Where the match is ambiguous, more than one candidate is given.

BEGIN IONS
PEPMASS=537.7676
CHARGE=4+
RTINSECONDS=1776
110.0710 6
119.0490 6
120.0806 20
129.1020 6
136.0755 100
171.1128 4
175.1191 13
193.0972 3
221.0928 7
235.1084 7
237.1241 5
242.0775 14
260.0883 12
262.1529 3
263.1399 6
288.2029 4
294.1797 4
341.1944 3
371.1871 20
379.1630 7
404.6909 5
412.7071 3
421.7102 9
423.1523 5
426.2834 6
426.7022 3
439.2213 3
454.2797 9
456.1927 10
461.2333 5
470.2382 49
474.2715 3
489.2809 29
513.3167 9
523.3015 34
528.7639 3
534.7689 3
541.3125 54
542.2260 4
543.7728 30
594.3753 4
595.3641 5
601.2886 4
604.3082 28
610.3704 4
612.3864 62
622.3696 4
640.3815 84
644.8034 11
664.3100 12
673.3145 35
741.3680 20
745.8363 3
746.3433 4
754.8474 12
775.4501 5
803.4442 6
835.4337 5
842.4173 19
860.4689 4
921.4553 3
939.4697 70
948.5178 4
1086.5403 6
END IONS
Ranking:
1) RPSLSVYGSDFPTHDGTGVR (firm)
Modifications: none; Calculated mass: 2147.0396 Da; Mass error: +0.8 ppm; Matched intensity: 90%; Bonds covered: 14 of 19; Organism: Drosophila melanogaster; Precursor neutral mass: 2147.041 Da; Order taken from the database: R1-S3, G16-V19
Marked peaks: 136.0755 imm(Y), 640.3815 b6+, 939.4697 y9+, 612.3864 a6+, 541.3125 b5+, 470.2382 y9++, 673.3145 y13++, 523.3015 b5-H2O+, 543.7728 y10++, 489.2809 y5+, 604.3082 y6+, 371.1871 y7++, 741.3680 y7+, 120.0806 imm(F), 842.4173 y8+, 242.0775 int GSD-H2O, 175.1191 y1+, 754.8474 y14++, 664.3100 y13-H2O++, 260.0883 int GSD, 644.8034 y12++, 421.7102 y8++, 454.2797 b4+, 513.3167 a5+, 221.0928 int YG, 263.1399 int VY, 426.2834 a4+, 110.0710 imm(H), 803.4442 b7+, 1086.5403 y10+, 775.4501 a7+, 461.2333 y9-H2O++, 423.1523 int YGSD, 860.4689 b8+, 601.2886 y11++, 746.3433 y14-H2O++ isotope, 622.3696 b6-H2O+, 262.1529 b5-H2O++, 534.7689 y10-H2O++, 341.1944 b3+, 193.0972 int YG-CO, 921.4553 y9-H2O+, 745.8363 y14-H2O++, 412.7071 y8-H2O++

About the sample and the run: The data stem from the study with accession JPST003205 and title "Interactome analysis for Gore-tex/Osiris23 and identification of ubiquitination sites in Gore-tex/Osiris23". The biological material was derived from Drosophila melanogaster. The sample: strain: Schneider 2 (S2) cells; material: cultured cells; medium: Sf-900II serum-free medium. The digestion used trypsin.